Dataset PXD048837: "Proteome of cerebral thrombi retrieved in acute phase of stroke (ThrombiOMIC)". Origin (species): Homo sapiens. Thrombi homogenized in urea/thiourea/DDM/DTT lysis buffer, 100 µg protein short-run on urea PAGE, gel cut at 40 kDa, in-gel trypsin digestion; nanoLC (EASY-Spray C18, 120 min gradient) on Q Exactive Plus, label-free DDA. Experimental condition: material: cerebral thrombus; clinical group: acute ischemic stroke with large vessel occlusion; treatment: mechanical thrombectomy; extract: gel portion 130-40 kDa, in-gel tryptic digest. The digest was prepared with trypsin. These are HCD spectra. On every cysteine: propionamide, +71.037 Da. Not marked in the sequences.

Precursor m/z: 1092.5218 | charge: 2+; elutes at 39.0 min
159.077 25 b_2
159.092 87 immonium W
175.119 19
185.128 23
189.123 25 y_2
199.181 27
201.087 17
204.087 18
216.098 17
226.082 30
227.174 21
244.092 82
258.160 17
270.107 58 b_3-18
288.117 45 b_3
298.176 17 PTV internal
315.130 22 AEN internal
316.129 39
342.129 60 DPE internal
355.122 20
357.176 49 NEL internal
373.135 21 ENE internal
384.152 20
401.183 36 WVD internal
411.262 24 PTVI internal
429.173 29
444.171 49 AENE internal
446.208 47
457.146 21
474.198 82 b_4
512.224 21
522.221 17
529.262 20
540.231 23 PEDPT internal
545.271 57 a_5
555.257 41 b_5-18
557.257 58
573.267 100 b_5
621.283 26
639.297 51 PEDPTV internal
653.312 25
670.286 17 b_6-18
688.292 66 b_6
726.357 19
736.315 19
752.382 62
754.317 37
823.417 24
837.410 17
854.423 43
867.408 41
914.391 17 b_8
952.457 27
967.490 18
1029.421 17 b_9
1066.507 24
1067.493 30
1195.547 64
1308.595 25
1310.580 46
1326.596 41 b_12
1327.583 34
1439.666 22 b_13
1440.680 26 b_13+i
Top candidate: GTEWVDPEDPTVIAENELLG [almost certain]
PTMs: none
Matched intensity: 49%
Bond coverage: 10 of 19
Source protein: Talin-1 (TLN1, Q9Y490)
Organism: Homo sapiens